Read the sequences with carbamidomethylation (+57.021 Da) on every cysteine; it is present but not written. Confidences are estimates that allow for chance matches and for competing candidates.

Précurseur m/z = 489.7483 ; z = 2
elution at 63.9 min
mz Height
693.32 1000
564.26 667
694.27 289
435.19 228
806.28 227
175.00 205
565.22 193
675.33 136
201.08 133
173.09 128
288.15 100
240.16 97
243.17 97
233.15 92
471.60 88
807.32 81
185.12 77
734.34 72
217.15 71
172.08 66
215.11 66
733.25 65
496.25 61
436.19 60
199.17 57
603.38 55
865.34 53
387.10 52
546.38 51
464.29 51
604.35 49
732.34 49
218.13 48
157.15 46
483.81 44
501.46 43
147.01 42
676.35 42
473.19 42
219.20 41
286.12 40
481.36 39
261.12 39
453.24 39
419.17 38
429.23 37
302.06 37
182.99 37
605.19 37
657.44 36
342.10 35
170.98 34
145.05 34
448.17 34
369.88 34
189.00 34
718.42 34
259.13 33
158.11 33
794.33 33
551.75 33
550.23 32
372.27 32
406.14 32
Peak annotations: 145.05 [a2]; 157.15 [y1-H2O]; 173.09 [b2]; 175.00 [y1]; 286.12 [b3]; 288.15 [y2]; 387.10 [a4]; 435.19 [y3]; 436.19 [y3 iso1]; 564.26 [y4]; 565.22 [y4 iso1]; 675.33 [y5-H2O]; 693.32 [y5]; 694.27 [y5 iso1]; 806.28 [y6]; 807.32 [y6 iso1]
Shortlist:
#1 GDIEEFIR (0.99)
Chemical formula: C43H67N11O15
Theoretical neutral mass: 977.4818 Da
Mass error: +0.2 ppm
Matched intensity: 59%
Backbone bonds with an ion: 6 of 7
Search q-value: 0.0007
Neutral mass: 977.482 Da
Order not shown by the fragments: G1-D2

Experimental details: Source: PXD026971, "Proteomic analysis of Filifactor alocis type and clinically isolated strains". The sample material stems from Filifactor alocis. Sample conditions: material: cells; medium: fastidious anaerobe agar; time: 3 days; extract: tryptic digest (PreOmics iST). Proteins were cut into peptides with trypsin. Peptides were fragmented with HCD and the spectra were recorded on Orbitrap Fusion. Fragment masses are of low resolution, good to about 0.5 m/z.